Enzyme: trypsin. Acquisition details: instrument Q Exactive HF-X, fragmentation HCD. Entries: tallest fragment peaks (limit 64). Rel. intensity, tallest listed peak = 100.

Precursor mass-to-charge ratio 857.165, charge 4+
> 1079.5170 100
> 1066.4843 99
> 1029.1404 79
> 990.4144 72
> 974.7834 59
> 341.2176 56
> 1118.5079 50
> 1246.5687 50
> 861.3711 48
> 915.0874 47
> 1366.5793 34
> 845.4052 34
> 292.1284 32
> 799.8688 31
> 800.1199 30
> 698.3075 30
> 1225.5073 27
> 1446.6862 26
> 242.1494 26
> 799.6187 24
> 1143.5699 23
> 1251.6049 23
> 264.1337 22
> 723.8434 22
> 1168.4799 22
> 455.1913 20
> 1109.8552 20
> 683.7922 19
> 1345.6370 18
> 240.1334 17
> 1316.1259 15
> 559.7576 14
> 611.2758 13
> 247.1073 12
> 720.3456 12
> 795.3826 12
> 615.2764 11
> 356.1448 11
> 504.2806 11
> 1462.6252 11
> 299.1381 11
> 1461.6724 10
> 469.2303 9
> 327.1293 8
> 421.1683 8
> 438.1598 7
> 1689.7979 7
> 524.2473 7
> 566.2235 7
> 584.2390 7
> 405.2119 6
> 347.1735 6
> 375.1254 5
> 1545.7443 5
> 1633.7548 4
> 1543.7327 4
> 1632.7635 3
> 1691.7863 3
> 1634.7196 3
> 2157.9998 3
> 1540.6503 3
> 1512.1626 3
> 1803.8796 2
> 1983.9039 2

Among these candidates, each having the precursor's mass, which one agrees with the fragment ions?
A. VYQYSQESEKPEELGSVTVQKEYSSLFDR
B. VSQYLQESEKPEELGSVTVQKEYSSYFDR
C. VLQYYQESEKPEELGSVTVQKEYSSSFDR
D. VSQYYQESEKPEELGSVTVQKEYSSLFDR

Result: C, VLQYYQESEKPEELGSVTVQKEYSSSFDR.

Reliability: high
Labelled peaks:
LQ internal	242.1494
QY-28 internal	264.1337
QY internal	292.1284
b3	341.2176
PEE internal	356.1448
LQY internal	405.2119
YQE internal	421.1683
QYY internal	455.1913
PEEL internal	469.2303
b4	504.2806
y4	524.2473
y9^2+	559.7576
y5	611.2758
y10-17^2+	615.2764
y6	698.3075
y12^2+	723.8434
y15^2+	845.4052
y7	861.3711
y25^3+	974.7834
y8	990.4144
y26^3+	1029.1404
y19^2+	1079.5170
y9	1118.5079
y20^2+	1143.5699
y10	1246.5687
y22^2+	1251.6049
y23^2+	1316.1259
y11	1345.6370
y12	1446.6862
y25^2+	1461.6724
y13	1545.7443
y14	1632.7635
y14 isotope	1633.7548
y15	1689.7979
y19	2157.9998